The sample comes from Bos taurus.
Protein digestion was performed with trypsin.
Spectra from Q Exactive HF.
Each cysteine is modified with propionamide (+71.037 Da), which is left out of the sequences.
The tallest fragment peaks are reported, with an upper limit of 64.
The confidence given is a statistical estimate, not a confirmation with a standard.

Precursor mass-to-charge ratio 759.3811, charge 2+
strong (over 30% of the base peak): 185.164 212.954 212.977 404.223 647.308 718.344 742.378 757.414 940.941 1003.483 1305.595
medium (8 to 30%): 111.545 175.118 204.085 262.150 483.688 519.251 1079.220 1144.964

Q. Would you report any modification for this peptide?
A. No modifications to list.

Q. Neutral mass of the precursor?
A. Subtract 1.00728 from the m/z and multiply the result by 2: 1516.748 Da.

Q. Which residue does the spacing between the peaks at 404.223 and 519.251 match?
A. A residue mass of 115.027, that of aspartate (D), matches the observed gap of 115.028.

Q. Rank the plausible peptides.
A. VIGGSTGEVAQDTQR
Match confidence: 99%
Also possible: none found

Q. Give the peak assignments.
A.
185.164	a2
718.344	y6
1305.595	y13
1003.483	y9
647.308	y5
404.223	y3
175.118	y1
519.251	y4

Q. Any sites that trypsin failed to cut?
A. It has none.

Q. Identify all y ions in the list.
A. y1, y3, y4, y5, y6, y9 and y13.

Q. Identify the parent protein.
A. ArfGAP with SH3 domain, ankyrin repeat and PH domain 3 (ASAP3, F1N0S1), residues 188 to 202.